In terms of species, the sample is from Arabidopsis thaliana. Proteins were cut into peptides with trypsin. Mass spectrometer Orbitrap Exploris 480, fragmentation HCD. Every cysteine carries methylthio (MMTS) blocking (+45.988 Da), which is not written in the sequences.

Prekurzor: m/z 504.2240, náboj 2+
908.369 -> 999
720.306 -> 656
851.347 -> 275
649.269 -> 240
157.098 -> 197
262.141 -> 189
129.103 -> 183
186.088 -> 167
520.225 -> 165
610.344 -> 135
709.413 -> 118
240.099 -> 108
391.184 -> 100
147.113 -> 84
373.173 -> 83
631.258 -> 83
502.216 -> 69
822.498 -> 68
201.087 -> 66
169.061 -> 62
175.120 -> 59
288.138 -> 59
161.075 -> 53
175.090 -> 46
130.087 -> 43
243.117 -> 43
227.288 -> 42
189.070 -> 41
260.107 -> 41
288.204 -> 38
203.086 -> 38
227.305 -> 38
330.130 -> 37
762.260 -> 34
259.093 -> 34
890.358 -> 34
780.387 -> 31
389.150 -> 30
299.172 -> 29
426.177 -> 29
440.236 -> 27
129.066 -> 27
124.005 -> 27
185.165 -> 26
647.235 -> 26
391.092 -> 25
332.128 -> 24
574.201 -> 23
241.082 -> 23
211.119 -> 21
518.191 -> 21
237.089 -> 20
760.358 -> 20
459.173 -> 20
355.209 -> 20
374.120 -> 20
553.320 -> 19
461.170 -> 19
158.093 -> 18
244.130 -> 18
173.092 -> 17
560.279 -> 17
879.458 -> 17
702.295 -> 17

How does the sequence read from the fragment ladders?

The precursor m/z of 504.2240 at charge 2+ translates to a neutral mass of 1006.433 Da.

The y series goes from the C-terminus, and its starting value is water plus a proton (19.018):
y1 147.113: +128.095 = K
y2 262.141: +115.028 = D
y3 391.184: +129.043 = E
y4 520.225: +129.041 = E
y5 649.269: +129.044 = E
y6 720.306: +71.037 = A
y7 851.347: +131.041 = M
y8 908.369: +57.022 = G
The gap from the last y ion to the whole peptide (MH+) is 99.07, which corresponds to V

Beginning at a proton (1.007), read the b ions from the N-terminus:
b 157.098: +156.091 = possibly R, or G + V
b 288.138: +131.040 = M

VGMAEEEDK, calculated mass 1006.428 Da, is the peptide that was matched.

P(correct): 0.90
Annotated peaks: {"129.103": "a2", "130.087": "y1-NH3", "147.113": "y1", "157.098": "b2", "161.075": "internal GM-CO", "173.092": "internal AE-CO", "175.090": "internal MA-CO", "189.070": "internal GM", "201.087": "internal AE", "203.086": "internal MA", "241.082": "internal EE-H2O", "244.130": "y2-H2O", "259.093": "internal EE", "260.107": "internal GMA", "262.141": "y2", "288.138": "b3", "330.130": "internal AEE", "332.128": "internal MAE", "373.173": "y3-H2O", "374.120": "internal EED", "389.150": "internal GMAE", "391.184": "y3", "426.177": "y7²⁺", "459.173": "internal AEEE", "461.170": "internal MAEE", "502.216": "y4-H2O", "520.225": "y4", "631.258": "y5-H2O", "649.269": "y5", "702.295": "y6-H2O", "720.306": "y6", "851.347": "y7", "890.358": "y8-H2O", "908.369": "y8"}